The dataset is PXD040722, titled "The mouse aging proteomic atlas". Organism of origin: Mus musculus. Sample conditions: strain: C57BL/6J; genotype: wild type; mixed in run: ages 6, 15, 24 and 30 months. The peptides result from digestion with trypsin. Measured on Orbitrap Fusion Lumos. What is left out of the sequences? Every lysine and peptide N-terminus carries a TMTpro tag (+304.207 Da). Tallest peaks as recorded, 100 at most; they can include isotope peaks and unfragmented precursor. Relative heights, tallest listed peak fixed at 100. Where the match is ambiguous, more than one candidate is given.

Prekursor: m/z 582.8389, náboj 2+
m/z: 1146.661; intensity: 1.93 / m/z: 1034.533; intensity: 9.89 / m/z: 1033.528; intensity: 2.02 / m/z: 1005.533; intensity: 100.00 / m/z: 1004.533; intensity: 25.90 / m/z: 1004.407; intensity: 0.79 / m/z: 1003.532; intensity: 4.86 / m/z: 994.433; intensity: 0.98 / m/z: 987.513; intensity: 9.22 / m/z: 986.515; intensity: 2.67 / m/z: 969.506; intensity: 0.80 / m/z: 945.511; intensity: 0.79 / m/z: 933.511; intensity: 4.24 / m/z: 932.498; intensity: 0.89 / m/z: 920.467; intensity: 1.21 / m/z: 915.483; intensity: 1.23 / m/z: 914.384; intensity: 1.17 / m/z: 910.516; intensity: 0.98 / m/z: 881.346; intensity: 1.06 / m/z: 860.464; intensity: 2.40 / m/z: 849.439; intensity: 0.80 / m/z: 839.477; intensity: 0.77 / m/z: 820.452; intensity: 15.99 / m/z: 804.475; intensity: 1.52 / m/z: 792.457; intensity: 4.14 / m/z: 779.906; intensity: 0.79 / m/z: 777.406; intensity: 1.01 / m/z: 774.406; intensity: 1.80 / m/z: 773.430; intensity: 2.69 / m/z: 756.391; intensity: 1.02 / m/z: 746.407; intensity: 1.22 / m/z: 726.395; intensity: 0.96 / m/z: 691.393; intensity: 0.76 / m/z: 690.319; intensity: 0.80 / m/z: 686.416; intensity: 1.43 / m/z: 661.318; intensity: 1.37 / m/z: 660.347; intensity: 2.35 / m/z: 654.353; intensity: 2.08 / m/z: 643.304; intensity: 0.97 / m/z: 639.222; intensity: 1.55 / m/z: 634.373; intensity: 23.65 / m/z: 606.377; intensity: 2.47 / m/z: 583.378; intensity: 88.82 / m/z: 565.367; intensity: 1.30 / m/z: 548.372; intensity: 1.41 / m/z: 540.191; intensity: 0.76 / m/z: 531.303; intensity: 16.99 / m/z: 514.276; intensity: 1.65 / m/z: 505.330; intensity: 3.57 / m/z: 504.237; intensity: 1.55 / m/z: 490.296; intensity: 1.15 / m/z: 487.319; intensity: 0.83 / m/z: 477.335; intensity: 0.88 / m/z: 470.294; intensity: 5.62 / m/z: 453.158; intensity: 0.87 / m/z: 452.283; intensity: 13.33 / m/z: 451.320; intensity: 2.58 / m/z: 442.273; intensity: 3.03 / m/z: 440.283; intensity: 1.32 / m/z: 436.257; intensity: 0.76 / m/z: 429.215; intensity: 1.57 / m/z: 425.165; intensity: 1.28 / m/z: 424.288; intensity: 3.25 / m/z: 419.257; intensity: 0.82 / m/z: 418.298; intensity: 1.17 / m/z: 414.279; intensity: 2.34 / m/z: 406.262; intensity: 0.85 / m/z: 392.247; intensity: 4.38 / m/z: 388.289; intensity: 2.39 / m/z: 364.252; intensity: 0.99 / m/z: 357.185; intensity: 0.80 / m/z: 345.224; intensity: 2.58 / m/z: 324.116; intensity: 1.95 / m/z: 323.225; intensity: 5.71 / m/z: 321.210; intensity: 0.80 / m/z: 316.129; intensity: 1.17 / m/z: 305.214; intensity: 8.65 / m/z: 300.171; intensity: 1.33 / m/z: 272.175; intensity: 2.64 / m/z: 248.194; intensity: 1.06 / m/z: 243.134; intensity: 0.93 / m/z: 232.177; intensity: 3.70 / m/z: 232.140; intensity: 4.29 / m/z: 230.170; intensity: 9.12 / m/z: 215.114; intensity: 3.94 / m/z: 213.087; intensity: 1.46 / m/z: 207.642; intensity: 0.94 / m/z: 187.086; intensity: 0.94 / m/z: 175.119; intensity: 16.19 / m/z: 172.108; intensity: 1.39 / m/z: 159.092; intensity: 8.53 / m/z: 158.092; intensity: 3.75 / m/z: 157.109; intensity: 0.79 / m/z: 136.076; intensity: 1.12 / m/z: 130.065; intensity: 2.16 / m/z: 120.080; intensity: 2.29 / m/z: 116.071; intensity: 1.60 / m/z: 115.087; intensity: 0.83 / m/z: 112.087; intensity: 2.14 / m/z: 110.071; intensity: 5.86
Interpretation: SLEWIGR (prob. 0.99)
PTMs: only the fixed ones
Elemental formula: C47[13C]7H86N12[15N]2O14
Monoisotopic mass: 1163.6623 Da
Mass error: +0.8 ppm
Share of listed intensity explained: 26%
Backbone bonds with an ion: 6 of 6
Annotation: 112.087 is immonium R-NH3, 157.109 is y1-H2O+, 158.092 is y1-NH3+, 159.092 is immonium W, 175.119 is y1+, 215.114 is y2-NH3+, 232.140 is y2+, 305.214 is cleaved tag, 345.224 is y3+, 364.252 is a1+, 392.247 is b1+, 429.215 is int LEW, 477.335 is a2+, 487.319 is b2-H2O+, 505.330 is b2+, 514.276 is y4-NH3+, 531.303 is y4+, 606.377 is a3+, 634.373 is b3+, 660.347 is y5+, 773.430 is y6+, 792.457 is a4+, 820.452 is b4+